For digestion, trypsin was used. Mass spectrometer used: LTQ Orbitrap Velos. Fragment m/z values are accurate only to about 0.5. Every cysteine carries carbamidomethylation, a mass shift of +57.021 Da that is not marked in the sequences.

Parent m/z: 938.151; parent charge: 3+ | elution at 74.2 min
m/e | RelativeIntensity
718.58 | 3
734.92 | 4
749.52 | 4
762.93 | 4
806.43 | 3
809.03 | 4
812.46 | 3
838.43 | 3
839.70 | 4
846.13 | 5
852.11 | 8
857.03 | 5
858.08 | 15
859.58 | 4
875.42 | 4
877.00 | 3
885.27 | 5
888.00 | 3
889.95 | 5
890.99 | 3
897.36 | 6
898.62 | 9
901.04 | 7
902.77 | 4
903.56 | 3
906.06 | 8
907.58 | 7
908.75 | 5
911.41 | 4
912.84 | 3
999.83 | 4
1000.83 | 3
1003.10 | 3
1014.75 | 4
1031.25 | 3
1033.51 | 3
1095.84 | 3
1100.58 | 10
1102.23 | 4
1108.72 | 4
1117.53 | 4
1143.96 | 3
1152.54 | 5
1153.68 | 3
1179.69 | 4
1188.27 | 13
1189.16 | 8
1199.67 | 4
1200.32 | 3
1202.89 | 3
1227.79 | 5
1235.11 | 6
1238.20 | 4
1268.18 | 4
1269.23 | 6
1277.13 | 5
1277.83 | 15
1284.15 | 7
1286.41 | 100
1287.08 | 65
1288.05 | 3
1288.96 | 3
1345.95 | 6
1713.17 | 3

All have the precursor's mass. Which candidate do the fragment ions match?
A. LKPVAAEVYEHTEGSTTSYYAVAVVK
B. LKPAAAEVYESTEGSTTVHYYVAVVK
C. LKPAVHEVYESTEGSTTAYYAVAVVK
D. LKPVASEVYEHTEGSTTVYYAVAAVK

Option: A; peptide: LKPVAAEVYEHTEGSTTSYYAVAVVK. Matched b and y ions by option: 17 for A, 2 for B, 6 for C and 5 for D.

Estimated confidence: very high
Peaks accounted for:
- y7, 749.52
- b15^2, 806.43
- y24-H2O^3 or y24-NH3^3, 852.11
- y24^3, 858.08
- b17-H2O^2, 898.62
- b17^2, 907.58
- y18^2, 1003.10
- y10 or b10, 1100.58
- y21^2, 1152.54
- y22^2, 1188.27
- b24^2, 1284.15
- y24^2, 1286.41